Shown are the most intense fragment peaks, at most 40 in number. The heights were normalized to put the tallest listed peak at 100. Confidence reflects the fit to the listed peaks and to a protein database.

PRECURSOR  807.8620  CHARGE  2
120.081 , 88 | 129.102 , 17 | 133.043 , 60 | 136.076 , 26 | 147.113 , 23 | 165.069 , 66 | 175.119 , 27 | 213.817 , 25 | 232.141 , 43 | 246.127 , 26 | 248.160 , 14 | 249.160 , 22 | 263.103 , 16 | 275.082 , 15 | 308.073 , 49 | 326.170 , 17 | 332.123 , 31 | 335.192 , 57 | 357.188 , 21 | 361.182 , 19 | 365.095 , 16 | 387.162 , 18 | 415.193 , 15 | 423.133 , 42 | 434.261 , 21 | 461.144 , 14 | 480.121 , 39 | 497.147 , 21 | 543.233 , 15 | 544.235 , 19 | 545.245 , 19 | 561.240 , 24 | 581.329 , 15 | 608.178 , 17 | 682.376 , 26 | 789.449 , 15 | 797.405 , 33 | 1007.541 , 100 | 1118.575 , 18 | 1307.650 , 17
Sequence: M[Oxidation]C[Carbamidomethyl]GDQPIDTFVSTK (confidence 0.99)
Formula: C67H107N17O25S2
Calculated mass: 1613.7065 Da
Precursor mass error: +1.8 ppm
Intensity explained: 55%
Protein's organism: Xenopus laevis
Observed mass: 1613.709 Da
Residues the ladder does not order: M1-C2, P6-I7
Identified fragments: {"y(9)": 1007.541, "immonium F": 120.081, "immonium C(cam)": 133.043, "y(3)": 335.192, "b(2)": 308.073, "b(4)": 480.121, "y(7)": 797.405, "y(6)": 682.376, "y(1)": 147.113, "y(4)": 434.261, "y(10)-NH3": 1118.575, "y(1)-H2O": 129.102, "b(5)": 608.178, "y(12)": 1307.650, "int PID": 326.170, "b(3)": 365.095, "y(5)": 581.329, "y(2)": 248.160, "int C[Carbamidomethyl]GDQ": 461.144}

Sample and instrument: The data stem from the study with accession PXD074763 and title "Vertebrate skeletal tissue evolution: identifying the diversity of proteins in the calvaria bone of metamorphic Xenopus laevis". The sample was obtained from Xenopus laevis. Conditions of this sample: material: calvaria bone (frontoparietal); time: stage NF60 (metamorphic tadpole). The proteins were cleaved with trypsin. Instrument: Q Exactive HF-X, HCD.